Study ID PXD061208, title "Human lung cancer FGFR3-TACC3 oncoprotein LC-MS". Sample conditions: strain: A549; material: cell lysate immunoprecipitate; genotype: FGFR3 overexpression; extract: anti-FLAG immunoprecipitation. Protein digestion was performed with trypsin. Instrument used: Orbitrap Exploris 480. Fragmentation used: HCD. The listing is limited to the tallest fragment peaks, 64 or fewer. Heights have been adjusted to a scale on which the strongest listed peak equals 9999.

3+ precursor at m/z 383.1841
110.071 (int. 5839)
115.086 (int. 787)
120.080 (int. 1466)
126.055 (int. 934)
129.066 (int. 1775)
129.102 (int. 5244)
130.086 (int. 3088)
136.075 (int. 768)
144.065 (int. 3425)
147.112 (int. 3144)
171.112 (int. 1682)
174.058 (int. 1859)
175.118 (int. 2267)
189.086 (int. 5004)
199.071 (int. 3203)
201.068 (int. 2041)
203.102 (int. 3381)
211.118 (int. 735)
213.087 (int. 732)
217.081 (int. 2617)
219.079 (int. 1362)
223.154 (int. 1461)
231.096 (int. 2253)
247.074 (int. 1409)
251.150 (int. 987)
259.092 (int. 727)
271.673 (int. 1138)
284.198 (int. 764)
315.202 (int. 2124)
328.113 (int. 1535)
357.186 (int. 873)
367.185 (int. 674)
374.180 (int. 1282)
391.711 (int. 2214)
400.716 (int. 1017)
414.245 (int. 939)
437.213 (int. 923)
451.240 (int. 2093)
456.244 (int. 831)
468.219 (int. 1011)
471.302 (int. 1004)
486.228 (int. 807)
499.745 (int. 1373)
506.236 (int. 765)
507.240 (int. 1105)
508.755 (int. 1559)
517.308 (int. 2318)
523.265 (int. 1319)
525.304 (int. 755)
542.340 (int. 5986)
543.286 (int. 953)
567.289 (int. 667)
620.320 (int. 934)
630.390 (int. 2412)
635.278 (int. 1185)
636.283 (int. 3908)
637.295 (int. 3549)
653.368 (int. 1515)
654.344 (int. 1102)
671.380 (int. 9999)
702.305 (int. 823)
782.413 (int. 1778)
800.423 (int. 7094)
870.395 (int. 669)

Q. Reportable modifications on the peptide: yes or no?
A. None.

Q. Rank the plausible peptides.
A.
  MDTEEARPAK, high

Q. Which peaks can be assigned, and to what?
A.
147.112 y1
315.202 y3
471.302 y4
542.340 y5
271.673 y5^2+
671.380 y6
800.423 y7
400.716 y7^2+
451.240 y8^2+
508.755 y9^2+
247.074 b2
129.102 y1-H2O
130.086 y1-NH3
653.368 y6-H2O
782.413 y7-H2O
391.711 y7-H2O^2+
499.745 y9-H2O^2+
219.079 a2
357.186 EAR internal
486.228 EEAR internal

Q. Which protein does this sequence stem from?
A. RNA-binding protein PNO1 (PNO1, Q9NRX1), residues 47 to 56.

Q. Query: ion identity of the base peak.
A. m/z 671.380 corresponds to y6, i.e. the last 6 residues (EARPAK), charge 1+.

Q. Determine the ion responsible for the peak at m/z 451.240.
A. Identity of m/z 451.240: y8^2+ - the last 8 residues (TEEARPAK), charge 2+.